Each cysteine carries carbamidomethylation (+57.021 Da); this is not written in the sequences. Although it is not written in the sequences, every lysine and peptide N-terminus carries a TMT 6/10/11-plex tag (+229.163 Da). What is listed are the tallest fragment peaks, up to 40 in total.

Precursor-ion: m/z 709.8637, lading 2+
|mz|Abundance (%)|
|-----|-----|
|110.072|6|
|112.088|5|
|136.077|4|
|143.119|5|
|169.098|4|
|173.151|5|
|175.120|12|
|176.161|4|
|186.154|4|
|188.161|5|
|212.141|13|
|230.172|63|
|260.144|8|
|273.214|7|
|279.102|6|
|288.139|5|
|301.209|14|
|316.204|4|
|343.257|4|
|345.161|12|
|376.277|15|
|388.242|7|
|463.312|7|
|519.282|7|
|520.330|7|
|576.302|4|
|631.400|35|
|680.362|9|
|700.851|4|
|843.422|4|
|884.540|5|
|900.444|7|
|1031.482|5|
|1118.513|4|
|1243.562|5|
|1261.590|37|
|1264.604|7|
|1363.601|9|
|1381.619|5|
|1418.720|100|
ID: ASMGYCGSK
Posterior probability: 0.99
Theoretical neutral mass: 1417.7100 Da
Intensity explained: 57%
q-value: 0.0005
Measured neutral mass: 1417.713 Da
Interpreted peaks: imm(Y) at 136.08, intact tag at 230.17, a_1 at 273.21, b_1 at 301.21, y_1 at 376.28, b_2 at 388.24, y_2 at 463.31, b_3 at 519.28, y_3 at 520.33, b_4 at 576.30, y_4 at 680.36, parent-H2O^2+ at 700.85, y_5 at 843.42, y_6 at 900.44, y_7 at 1031.48, y_8 at 1118.51, parent at 1418.72

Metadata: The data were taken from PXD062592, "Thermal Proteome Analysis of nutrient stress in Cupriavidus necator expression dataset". The biological source of the sample is Cupriavidus necator H16. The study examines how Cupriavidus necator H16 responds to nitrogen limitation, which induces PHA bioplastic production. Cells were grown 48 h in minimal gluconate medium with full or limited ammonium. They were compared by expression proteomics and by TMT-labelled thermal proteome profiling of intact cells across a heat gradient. Cleaved with trypsin. Mass spectrometer used: Q Exactive. The peak lists were processed by MaxQuant, which moves fragments of known charge to their 1+ m/z.